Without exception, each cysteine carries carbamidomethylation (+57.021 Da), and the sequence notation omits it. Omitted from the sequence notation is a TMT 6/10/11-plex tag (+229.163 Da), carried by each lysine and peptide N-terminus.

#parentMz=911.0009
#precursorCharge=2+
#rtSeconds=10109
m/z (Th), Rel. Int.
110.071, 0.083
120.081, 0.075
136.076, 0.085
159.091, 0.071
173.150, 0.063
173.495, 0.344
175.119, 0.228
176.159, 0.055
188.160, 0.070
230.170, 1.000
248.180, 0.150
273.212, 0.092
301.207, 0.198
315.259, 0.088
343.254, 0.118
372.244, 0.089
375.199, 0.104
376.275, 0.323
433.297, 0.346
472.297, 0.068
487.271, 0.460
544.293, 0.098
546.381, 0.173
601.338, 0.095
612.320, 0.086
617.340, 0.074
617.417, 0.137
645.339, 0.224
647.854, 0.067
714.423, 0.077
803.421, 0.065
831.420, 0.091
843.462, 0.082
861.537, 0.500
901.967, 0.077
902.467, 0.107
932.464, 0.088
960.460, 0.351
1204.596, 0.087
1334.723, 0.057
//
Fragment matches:
376.275 y1 +K
433.297 y2 +G
546.381 y3 +L
617.417 y4 +A
861.537 y6 +PF
1334.723 y10
301.207 b1 +A
372.244 b2 +A
487.271 b3 +D
544.293 b4 +G
645.339 b5 +T
831.420 b6 +W
960.460 b7 +E
273.212 a1
803.421 a6
932.464 a7
120.081 F immonium
159.091 W immonium
230.170 cleaved tag
Leading candidate: AADGTWEPFALGK (prob. 99%)
Precursor error: -0.1 ppm
Bond coverage: 11 of 12
Measured neutral mass: 1819.987 Da

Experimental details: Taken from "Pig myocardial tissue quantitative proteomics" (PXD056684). The sample originates from Sus scrofa domesticus. Recorded for this sample: strain: Large White; material: myocardial tissue. Proteins were proteolysed with trypsin. The spectra come from Orbitrap Fusion, and fragmentation was by HCD.